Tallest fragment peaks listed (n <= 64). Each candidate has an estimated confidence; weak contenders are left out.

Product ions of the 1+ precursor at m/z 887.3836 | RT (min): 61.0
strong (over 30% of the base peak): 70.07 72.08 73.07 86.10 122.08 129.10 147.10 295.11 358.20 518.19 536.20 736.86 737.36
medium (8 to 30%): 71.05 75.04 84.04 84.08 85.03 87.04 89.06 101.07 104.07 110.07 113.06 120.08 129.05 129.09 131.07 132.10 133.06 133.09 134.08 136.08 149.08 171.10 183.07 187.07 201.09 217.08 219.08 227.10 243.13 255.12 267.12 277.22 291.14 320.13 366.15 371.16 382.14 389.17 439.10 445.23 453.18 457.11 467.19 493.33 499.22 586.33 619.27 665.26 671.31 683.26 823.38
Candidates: {"SETAM(ox)FSV": "near certain"}
Formula: C37H58N8O15S | Theoretical neutral mass: 886.3742 Da | Mass error: +2.4 ppm | Share of listed intensity explained: 19% | Bond coverage: 4 of 7 | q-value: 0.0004 | From protein: Protein phosphatase 1G (PPM1G, O15355) | Protein positions: 51-58 | Order not fixed by the main ion series: S1-E2, T3-A4, S7-V8
Fragment annotation: 499.22 y4; 671.31 y6; 217.08 b2; 389.17 b4; 536.20 b5; 683.26 b6; 371.16 b4-H2O; 518.19 b5-H2O; 665.26 b6-H2O; 823.38 precursor-CH4SO; 72.08 immonium V; 84.04 immonium E-H2O; 120.08 immonium F

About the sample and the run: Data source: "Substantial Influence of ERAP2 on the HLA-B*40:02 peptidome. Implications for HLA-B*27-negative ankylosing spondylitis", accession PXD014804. Sample species: Homo sapiens. Recorded for this sample: strain: HMy2.C1R transfected with HLA-B*40:02; material: B lymphoblastoid cells; extract: HLA class I-bound peptides (W6/32 immunoaffinity, acid elution). No protease step here; the peptides were measured undigested. Instrument and fragmentation method: Q Exactive, HCD.